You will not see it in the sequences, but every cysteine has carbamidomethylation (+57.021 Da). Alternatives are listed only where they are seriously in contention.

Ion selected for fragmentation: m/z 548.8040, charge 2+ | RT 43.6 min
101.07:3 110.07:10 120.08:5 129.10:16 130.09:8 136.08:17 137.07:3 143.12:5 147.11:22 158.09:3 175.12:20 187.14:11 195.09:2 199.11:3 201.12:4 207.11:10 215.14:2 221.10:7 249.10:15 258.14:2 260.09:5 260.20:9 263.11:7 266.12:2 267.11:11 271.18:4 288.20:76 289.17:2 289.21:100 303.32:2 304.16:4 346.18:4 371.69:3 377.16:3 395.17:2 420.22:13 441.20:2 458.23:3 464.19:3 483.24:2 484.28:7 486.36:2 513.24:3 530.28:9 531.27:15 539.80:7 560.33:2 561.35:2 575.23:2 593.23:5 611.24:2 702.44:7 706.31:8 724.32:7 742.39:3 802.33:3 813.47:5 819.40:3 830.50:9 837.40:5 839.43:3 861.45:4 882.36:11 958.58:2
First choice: EHQSELIIK, confident
Formula: C48H81N13O16; Share of listed intensity explained: 31%; Bonds covered: 7 of 8; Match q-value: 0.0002; Measured neutral mass: 1095.593 Da; Residues whose order the peaks leave open: S4-E5
Ion assignments:
101.07 3 immonium Q
110.07 10 immonium H
120.08 5 ?
129.10 16 y1-H2O
130.09 8 y1-NH3
136.08 17 ?
137.07 3 ?
143.12 5 ?
147.11 22 y1
158.09 3 ?
175.12 20 ?
187.14 11 ?
195.09 2 ?
199.11 3 ?
201.12 4 ?
207.11 10 ?
215.14 2 ?
221.10 7 ?
249.10 15 b2-H2O
258.14 2 ?
260.09 5 ?
260.20 9 y2
263.11 7 ?
266.12 2 ?
267.11 11 b2
271.18 4 ?
288.20 76 ?
289.17 2 ?
289.21 100 ?
303.32 2 ?
304.16 4 ?
346.18 4 ?
371.69 3 ?
377.16 3 b3-H2O
395.17 2 b3
420.22 13 ?
441.20 2 ?
458.23 3 ?
464.19 3 b4-H2O
483.24 2 ?
484.28 7 y8²⁺
486.36 2 y4
513.24 3 ?
530.28 9 ?
531.27 15 ?
539.80 7 precursor-H2O²⁺
560.33 2 ?
561.35 2 ?
575.23 2 ?
593.23 5 b5-H2O
611.24 2 b5
702.44 7 y6
706.31 8 b6-H2O
724.32 7 b6
742.39 3 ?
802.33 3 ?
813.47 5 y7-NH3
819.40 3 b7-H2O
830.50 9 y7
837.40 5 b7
839.43 3 ?
861.45 4 ?
882.36 11 ?
958.58 2 ?

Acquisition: Digest: trypsin. The fragmentation method was HCD.